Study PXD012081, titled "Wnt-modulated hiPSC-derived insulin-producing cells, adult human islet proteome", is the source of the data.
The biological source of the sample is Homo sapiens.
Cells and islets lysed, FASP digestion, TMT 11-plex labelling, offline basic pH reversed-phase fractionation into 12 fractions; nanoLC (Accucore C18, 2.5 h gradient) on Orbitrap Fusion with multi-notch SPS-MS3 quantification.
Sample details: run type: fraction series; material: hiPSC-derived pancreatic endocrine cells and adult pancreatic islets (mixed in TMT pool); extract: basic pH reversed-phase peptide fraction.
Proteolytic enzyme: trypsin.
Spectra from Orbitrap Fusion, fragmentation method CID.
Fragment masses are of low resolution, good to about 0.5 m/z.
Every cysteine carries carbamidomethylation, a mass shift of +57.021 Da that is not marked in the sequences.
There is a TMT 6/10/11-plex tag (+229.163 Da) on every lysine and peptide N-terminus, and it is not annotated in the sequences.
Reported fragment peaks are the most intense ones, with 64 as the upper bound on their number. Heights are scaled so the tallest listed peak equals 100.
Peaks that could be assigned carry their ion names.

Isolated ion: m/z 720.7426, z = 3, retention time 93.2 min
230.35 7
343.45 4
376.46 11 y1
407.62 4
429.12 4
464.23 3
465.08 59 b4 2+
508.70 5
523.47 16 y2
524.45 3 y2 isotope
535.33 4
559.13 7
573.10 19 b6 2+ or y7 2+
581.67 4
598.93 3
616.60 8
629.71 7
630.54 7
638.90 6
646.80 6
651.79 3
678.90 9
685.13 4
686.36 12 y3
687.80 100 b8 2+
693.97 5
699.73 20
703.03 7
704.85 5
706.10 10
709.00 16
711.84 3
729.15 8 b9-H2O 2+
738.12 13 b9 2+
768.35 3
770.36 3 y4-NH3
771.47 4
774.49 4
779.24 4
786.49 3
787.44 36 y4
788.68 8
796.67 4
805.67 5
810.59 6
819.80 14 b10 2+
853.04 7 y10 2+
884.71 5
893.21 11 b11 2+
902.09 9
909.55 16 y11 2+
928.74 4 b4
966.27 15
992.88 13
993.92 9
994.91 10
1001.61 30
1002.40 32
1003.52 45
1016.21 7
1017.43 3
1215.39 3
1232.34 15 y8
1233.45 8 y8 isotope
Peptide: LLKDSENDTYFK
Certainty: 0.99
Modifications: only the fixed ones
Formula: C90[13C]12H161N18[15N]3O29
Calculated mass: 2159.2083 Da
Precursor error: -1.1 ppm
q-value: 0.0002
Order not fixed by the main ion series: K3-D4, S5-D8